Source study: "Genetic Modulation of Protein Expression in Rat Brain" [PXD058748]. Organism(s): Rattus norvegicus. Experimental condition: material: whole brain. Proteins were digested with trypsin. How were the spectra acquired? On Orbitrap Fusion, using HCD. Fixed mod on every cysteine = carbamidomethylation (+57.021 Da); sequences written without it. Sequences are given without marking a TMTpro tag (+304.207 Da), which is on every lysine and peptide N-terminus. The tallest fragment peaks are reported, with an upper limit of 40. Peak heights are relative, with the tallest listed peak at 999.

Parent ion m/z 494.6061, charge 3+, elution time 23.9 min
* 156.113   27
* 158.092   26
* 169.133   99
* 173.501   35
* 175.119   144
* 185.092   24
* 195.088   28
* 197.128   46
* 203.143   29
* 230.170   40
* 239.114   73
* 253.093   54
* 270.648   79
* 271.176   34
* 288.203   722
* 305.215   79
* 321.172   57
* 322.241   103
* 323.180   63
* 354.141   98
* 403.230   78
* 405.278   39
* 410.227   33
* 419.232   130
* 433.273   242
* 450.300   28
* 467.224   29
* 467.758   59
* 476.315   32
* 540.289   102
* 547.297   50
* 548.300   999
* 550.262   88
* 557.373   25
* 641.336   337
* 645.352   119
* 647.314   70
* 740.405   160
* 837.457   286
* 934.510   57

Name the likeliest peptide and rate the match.
QDPPVTHDLR
Match confidence: firm

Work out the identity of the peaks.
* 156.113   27 [none]
* 158.092   26 [y1-NH3]
* 169.133   99 [int PV-CO]
* 173.501   35 [none]
* 175.119   144 [y1]
* 185.092   24 [none]
* 195.088   28 [none]
* 197.128   46 [int PV]
* 203.143   29 [none]
* 230.170   40 [none]
* 239.114   73 [int TH]
* 253.093   54 [int HD]
* 270.648   79 [y4^2]
* 271.176   34 [y2-NH3]
* 288.203   722 [y2]
* 305.215   79 [cleaved tag]
* 321.172   57 [y5^2]
* 322.241   103 [none]
* 323.180   63 [none]
* 354.141   98 [int THD]
* 403.230   78 [y3]
* 405.278   39 [a1]
* 410.227   33 [y7-H2O^2]
* 419.232   130 [y7^2]
* 433.273   242 [b1]
* 450.300   28 [none]
* 467.224   29 [int THDL]
* 467.758   59 [y8^2]
* 476.315   32 [none]
* 540.289   102 [y4]
* 547.297   50 [none]
* 548.300   999 [b2]
* 550.262   88 [int PVTHD]
* 557.373   25 [none]
* 641.336   337 [y5]
* 645.352   119 [b3]
* 647.314   70 [int PPVTHD]
* 740.405   160 [y6]
* 837.457   286 [y7]
* 934.510   57 [y8]

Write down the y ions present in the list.
y1, y2, y3, y4, y5, y6, y7 and y8.

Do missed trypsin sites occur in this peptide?
Missed sites: 0.